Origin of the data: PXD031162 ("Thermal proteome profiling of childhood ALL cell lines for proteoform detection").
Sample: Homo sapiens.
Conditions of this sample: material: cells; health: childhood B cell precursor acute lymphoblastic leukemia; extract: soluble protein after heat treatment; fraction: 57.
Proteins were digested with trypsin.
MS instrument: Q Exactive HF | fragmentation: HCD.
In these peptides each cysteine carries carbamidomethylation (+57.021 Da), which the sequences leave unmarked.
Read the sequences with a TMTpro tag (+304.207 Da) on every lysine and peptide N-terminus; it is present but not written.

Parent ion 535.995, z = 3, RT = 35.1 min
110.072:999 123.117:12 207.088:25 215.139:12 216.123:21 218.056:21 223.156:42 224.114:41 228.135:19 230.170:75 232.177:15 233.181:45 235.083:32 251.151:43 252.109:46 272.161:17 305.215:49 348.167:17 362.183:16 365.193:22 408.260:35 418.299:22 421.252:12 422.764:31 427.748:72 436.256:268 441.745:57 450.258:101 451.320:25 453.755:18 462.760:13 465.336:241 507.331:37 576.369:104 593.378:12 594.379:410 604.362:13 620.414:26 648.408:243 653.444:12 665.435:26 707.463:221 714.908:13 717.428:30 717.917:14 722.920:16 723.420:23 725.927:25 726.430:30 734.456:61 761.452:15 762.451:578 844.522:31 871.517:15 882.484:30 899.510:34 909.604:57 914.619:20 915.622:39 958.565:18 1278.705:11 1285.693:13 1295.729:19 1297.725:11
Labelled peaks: 451.320 y_1 +K, 594.379 y_2 +E(me), 707.463 y_3 +L, 844.522 y_4 +H, 422.764 y_4 2+, 958.565 y_5 +N, 436.256 b_1 +M, 648.408 b_3 +VI, 762.451 b_4 +N, 899.510 b_5 +H, 450.258 b_5 2+, 576.369 y_2-H2O, 882.484 b_5-NH3, 441.745 b_5-NH3 2+, 408.260 a_1, 507.331 a_2, 620.414 a_3, 734.456 a_4, 871.517 a_5, 223.156 internal-HL-CO, 224.114 internal-NH-CO, 228.135 internal-IN, 251.151 internal-HL, 252.109 internal-NH, 365.193 internal-INH, 110.072 imm H, 305.215 tag ion
Best hit: MVINHLE(me)K
Posterior probability: 90%
Mods: methylation on E7; Molecular formula: C60[13C]14H126N14[15N]4O18S; Backbone bonds with an ion: 6 of 7; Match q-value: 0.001; Order taken from the database: V2-I3